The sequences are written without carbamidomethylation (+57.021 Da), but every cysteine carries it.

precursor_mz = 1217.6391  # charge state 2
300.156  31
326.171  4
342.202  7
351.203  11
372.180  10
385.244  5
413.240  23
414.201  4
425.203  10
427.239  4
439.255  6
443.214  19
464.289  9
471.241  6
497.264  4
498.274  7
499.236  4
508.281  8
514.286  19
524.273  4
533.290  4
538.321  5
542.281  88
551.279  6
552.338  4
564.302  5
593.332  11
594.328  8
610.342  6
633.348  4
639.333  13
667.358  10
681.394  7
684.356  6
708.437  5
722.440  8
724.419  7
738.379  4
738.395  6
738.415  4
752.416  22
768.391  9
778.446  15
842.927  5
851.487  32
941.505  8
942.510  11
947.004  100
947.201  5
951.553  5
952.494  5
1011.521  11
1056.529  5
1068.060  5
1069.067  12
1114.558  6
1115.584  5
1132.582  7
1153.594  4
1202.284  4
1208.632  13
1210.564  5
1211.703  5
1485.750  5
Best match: AVELEPLVVEELGDYGKELFGK (near certain)
Elemental formula: C112H176N24O36
Calculated mass: 2433.2679 Da
Mass error: -1.7 ppm
Matched intensity: 65%
Bonds covered: 14 of 21
Stretches of unproven order: A1-V2, V9-E11, L12-G13, G16-K17, F20-K22
Peak annotations: 300.156 [b3], 342.202 [internal-VEL], 351.203 [y3], 385.244 [a4], 413.240 [b4], 439.255 [internal-EPLV], 464.289 [y4], 471.241 [internal-VELE], 514.286 [a5], 524.273 [b5-H2O], 538.321 [internal-PLVVE], 542.281 [b5], 593.332 [y5], 639.333 [b6], 724.419 [a7], 752.416 [b7], 778.446 [y7], 851.487 [b8], 941.505 [y8], 947.004 [y17++], 1011.521 [y18++], 1056.529 [y9], 1068.060 [y19++], 1132.582 [y20++], 1208.632 [b11]

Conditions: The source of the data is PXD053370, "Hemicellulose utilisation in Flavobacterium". This one is from Flavobacterium sp. F52. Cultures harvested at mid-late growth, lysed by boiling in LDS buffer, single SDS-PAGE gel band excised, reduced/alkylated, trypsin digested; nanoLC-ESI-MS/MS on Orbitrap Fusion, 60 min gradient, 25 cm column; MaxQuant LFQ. The sample: strain: DSM2064 (UW101); material: whole cells; medium: minimal A medium with xyloglucan. The enzyme used for digestion was trypsin. These spectra were measured on Orbitrap Fusion.